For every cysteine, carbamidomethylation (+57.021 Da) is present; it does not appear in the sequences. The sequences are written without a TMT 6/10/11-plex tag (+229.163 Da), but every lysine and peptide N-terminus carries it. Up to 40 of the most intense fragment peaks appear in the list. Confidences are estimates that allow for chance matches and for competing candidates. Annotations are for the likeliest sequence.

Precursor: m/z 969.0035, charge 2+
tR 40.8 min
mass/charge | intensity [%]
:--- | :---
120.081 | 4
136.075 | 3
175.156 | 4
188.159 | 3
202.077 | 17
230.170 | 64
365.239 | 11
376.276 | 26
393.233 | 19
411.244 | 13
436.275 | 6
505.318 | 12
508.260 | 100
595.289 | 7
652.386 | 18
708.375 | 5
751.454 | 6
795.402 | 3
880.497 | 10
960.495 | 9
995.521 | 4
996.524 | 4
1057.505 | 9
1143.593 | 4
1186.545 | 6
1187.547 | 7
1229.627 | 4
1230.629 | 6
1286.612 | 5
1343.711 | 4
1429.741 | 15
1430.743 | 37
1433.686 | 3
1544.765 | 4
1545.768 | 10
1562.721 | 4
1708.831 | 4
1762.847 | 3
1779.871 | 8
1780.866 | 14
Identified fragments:
ion	m/z
y1	376.276
y2	505.318
y3	652.386
y4	751.454
y5	880.497
y6	995.521
y8	1229.627
y10	1429.741
y11	1544.765
b1	393.233
b2	508.260
b3	595.289
b4	708.375
b5	795.402
b7	1057.505
b8	1186.545
a1	365.239
prec-NH3++	960.495
immonium F	120.081
immonium Y	136.075
cleaved tag	230.170
y6 isotope	996.524
b8 isotope	1187.547
y8 isotope	1230.629
Proposed peptide: YN(deam)SLSFDEVFEK
Chance of being right: 0.99
Modified residues: deamidation on N2 | Molecular formula: C84[13C]8H135N15[15N]2O28 | Monoisotopic mass: 1935.9872 Da | Mass error: +2.7 ppm | Protein match: Uridylate kinase (pyrH, A0A411DTJ0) | Protein positions: 178-189 | Stretches of unproven order: none

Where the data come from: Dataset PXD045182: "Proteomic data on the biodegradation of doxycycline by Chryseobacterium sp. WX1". The sample was obtained from Chryseobacterium sp. P567. The sample: strain: WX1; material: cells; time: 24 h; medium: doxycycline degradation medium. Digested with trypsin. Instrument: Orbitrap Exploris 480 (fragmentation by HCD).